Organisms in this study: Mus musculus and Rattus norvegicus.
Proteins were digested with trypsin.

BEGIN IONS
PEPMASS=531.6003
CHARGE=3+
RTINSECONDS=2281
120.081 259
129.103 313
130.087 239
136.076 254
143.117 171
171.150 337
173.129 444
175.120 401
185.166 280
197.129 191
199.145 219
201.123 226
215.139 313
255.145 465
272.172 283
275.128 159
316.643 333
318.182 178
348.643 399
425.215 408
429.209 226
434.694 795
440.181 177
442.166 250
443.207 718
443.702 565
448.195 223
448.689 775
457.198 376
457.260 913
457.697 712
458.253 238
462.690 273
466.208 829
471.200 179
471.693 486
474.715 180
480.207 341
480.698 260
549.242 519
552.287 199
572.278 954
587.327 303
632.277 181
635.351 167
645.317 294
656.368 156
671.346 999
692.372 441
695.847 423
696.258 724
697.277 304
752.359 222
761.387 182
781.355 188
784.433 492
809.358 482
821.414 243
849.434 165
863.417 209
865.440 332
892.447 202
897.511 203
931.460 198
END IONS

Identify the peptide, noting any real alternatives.
AHGPDAM[Oxidation]ILVDGQPR
Estimated confidence: high

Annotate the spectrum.
175.120	y1
255.145	y2-NH3
272.172	y2
275.128	b6++
348.643	b7++
457.260	y4
549.242	b6
572.278	y5
632.277	b7-CH4SO
671.346	y6
752.359	y14-H2O++
761.387	y14++
784.433	y7
809.358	b8
897.511	y8